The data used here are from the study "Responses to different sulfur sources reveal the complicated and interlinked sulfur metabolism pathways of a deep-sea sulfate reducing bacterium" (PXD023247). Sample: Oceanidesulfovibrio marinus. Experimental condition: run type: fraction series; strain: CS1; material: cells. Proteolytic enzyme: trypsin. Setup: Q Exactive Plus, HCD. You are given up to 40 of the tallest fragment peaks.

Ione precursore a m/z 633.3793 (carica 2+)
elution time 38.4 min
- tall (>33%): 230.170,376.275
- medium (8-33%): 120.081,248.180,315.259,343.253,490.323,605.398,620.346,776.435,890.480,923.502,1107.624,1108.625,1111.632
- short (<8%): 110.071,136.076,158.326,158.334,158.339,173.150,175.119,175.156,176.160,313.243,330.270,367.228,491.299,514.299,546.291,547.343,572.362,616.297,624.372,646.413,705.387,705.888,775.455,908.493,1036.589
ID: [+229.1629]-LFGVEDK[+229.1629]
ID confidence: 99%
Mods: a TMT 6/10/11-plex tag on the N-terminus and a TMT 6/10/11-plex tag on K7; Formula: C53[13C]8H98N10[15N]2O16; Calculated monoisotopic mass: 1264.7433 Da; Mass error: +0.6 ppm; Matched intensity: 66%; Bond coverage: 6 of 6; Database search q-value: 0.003; Observed mass: 1264.744 Da; Peptide ends: one end was not made by the enzyme
Assigned peaks: 376.275 y1 | 491.299 y2 | 620.346 y3 | 776.435 y5 | 923.502 y6 | 343.253 b1 | 490.323 b2 | 547.343 b3 | 646.413 b4 | 775.455 b5 | 890.480 b6 | 315.259 a1 | 624.372 precursor-H2O 2+ | 120.081 imm(F) | 230.170 intact tag